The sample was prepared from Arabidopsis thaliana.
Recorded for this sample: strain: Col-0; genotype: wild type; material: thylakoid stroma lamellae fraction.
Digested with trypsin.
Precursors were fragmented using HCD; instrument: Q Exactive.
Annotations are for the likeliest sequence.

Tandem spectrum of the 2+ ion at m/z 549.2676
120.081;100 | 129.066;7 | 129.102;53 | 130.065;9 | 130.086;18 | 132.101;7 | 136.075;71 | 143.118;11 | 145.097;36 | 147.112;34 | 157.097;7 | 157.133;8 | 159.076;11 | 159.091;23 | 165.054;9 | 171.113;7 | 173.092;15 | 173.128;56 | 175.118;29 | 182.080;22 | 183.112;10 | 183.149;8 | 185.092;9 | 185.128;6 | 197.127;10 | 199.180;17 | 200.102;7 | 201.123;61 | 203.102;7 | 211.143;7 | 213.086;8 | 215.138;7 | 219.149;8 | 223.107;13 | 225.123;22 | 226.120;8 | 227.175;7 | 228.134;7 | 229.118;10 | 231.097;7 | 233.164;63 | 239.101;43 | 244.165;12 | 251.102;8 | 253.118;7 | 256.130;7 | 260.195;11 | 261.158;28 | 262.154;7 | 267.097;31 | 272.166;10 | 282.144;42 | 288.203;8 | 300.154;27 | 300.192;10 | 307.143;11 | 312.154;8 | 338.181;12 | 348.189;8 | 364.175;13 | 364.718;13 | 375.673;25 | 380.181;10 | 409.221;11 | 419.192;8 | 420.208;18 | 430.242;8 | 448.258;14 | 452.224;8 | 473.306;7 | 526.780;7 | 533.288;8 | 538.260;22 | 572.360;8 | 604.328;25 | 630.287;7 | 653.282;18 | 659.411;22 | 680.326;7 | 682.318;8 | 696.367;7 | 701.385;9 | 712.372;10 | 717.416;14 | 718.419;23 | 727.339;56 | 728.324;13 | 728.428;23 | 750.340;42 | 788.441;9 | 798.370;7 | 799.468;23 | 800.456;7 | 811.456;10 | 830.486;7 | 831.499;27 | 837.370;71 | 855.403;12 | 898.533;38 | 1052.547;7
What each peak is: 120.081 (imm F); 175.118 (y1); 233.164 (a2); 261.158 (b2); 262.154 (y2); 348.189 (b3); 375.673 (y6^2); 409.221 (y3); 419.192 (y7^2); 538.260 (y4); 653.282 (y5); 750.340 (y6); 837.370 (y7)
ID: FLSPDEFSR
Assignment confidence: 0.99
Mods: none
Calculated mass: 1096.5189 Da
Neutral mass: 1096.521 Da
Order not fixed by the main ion series: F1-L2